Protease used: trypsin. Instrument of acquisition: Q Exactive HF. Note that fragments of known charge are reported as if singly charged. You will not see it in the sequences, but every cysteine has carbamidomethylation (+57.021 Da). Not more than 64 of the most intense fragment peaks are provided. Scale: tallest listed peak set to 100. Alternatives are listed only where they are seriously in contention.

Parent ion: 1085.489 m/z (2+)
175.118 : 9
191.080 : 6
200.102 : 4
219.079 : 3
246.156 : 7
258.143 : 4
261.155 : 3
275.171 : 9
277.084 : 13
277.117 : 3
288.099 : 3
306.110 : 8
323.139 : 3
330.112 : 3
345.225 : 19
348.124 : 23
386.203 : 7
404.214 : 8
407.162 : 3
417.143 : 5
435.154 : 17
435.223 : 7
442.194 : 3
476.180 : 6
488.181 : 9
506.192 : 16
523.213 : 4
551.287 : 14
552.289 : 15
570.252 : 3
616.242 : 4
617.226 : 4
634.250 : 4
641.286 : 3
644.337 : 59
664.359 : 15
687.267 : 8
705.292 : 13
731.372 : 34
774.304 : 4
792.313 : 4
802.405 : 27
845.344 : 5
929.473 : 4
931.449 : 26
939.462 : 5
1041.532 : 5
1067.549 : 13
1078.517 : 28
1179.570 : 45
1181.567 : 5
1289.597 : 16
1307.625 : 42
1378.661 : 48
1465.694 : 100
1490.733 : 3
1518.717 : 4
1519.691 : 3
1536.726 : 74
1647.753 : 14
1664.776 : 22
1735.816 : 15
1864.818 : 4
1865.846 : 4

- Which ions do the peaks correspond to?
  y1 +R at 175.118, y2 +A at 246.156, y3 +V at 345.225, y6 +PSD at 644.337, y7 +S at 731.372, y8 +A at 802.405, y9 +E at 931.449, y10 +F at 1078.517, y11 +T at 1179.570, y12 +Q at 1307.625, y13 +A at 1378.661, y14 +S at 1465.694, y15 +A at 1536.726, y16 +Q at 1664.776, y17 +A at 1735.816, b3 +SAM[Oxidation] at 306.110, b4 +E at 435.154, b5 +A at 506.192, b6 +Q at 634.250, b7 +A at 705.292, b8 +S at 792.313, y12-H2O at 1289.597, y15-H2O at 1518.717, y15-NH3 at 1519.691, y16-NH3 at 1647.753, b3-H2O at 288.099, b4-H2O at 417.143, b5-CH4SO at 442.194, b5-H2O at 488.181, b6-CH4SO at 570.252, b6-H2O at 616.242, b6-NH3 at 617.226, b7-CH4SO at 641.286, b7-H2O at 687.267, b8-H2O at 774.304, b9-H2O at 845.344, a4 at 407.162, internal AQ at 200.102, internal AM[Oxidation] at 219.079, internal M[Oxidation]E at 277.084, internal FE at 277.117, internal AM[Oxidation]E-H2O at 330.112, internal AM[Oxidation]E at 348.124, internal M[Oxidation]EAQ at 476.180

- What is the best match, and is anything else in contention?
  SAM[Oxidation]EAQASAQTFEASPSDVAR
Match confidence: 99%
Not ruled out: nothing close